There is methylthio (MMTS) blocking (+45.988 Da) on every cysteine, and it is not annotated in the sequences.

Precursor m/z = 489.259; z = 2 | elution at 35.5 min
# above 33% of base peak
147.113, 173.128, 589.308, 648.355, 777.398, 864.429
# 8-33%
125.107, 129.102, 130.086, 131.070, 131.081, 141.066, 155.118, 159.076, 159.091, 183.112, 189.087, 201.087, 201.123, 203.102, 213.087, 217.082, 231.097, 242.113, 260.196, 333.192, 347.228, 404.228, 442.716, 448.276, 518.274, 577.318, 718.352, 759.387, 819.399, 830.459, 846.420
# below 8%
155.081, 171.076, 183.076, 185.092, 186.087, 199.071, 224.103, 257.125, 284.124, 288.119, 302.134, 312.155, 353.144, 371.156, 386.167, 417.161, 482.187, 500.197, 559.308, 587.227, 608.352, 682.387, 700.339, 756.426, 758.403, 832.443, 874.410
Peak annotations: 129.10 [y1-H2O], 130.09 [y1-NH3], 147.11 [y1], 171.08 [int(TS-H2O)], 173.13 [a2], 183.08 [int(EA-H2O)], 183.11 [b2-H2O], 189.09 [int(TS)], 199.07 [int(SE-H2O)], 201.09 [int(EA)], 201.12 [b2], 203.10 [int(ET-CO)], 213.09 [int(ET-H2O)], 217.08 [int(SE)], 231.10 [int(ET)], 260.20 [y2], 284.12 [int(AET-H2O)], 288.12 [int(SEA)], 302.13 [int(AET)], 312.16 [b3-H2O], 347.23 [y3], 417.16 [int(SEAE)], 448.28 [y4], 559.31 [y5-H2O], 577.32 [y5], 648.36 [y6], 759.39 [y7-H2O], 777.40 [y7], 846.42 [y8-H2O], 864.43 [y8]
Top hit: LSEAETSLK
Reliability: 99%
Formula: C41H72N10O17
Calculated monoisotopic mass: 976.5077 Da
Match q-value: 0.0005
Neutral mass: 976.503 Da
Residues the ladder does not order: none

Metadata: Organism(s): Marchantia polymorpha. Protease: trypsin. Recorded with HCD fragmentation (instrument: Orbitrap Exploris 480).